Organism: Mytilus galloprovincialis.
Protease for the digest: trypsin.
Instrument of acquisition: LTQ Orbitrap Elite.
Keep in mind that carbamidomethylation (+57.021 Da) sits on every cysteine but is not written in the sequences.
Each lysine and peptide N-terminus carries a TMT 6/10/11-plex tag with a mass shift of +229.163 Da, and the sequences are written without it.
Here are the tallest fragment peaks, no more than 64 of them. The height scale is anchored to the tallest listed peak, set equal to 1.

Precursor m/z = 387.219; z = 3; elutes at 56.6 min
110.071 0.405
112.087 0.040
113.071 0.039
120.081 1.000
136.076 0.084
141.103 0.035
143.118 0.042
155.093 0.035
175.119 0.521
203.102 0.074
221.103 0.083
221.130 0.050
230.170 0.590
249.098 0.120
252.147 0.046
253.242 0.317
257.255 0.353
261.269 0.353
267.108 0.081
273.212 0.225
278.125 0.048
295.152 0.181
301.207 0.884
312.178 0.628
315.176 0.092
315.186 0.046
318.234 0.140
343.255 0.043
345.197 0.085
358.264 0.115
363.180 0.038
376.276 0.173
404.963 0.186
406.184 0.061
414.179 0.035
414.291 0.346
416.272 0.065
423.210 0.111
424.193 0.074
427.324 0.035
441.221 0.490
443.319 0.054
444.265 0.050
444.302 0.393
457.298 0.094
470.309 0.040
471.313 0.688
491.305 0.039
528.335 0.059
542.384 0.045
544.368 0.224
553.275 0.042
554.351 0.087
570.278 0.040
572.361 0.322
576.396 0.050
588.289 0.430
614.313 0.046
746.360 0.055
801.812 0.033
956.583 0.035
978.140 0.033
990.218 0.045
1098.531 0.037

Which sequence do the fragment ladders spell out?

The neutral mass is 1158.635 Da for the 3+ precursor at m/z 387.219.

y series read C-terminus first; origin at water plus a proton (19.018):
y1 175.119: +156.101 = R
y2 312.178: +137.059 = H
y3 441.221: +129.043 = E
y4 588.289: +147.068 = F
y6 746.360: +158.071 = tentatively A + S, or G + T, order unknown
Last y ion to whole peptide (MH+): 413.28 = tentatively A + L/I, after taking off the terminal +229.16, order unknown

b series (read from the N-terminus; start 1.007, a proton):
b1 301.207: +300.200 = A with the terminal +229.16
b2 414.291: +113.084 = L/I
b3 471.313: +57.022 = G
b4 572.361: +101.048 = T

With a calculated mass of 1158.635 Da, AIGTFEHR is the matched peptide. The ladders do not distinguish L from I.

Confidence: 0.99
Peaks accounted for: [(175.119, "y(1)"), (312.178, "y(2)"), (441.221, "y(3)"), (588.289, "y(4)"), (746.360, "y(6)"), (301.207, "b(1)"), (414.291, "b(2)"), (471.313, "b(3)"), (572.361, "b(4)"), (295.152, "y(2)-NH3"), (423.210, "y(3)-H2O"), (424.193, "y(3)-NH3"), (570.278, "y(4)-H2O"), (554.351, "b(4)-H2O"), (273.212, "a(1)"), (443.319, "a(3)"), (544.368, "a(4)"), (249.098, "internal EH-H2O"), (267.108, "internal EH"), (414.179, "internal FEH"), (110.071, "Imm-H"), (112.087, "Imm-R-NH3"), (120.081, "Imm-F"), (230.170, "cleaved tag")]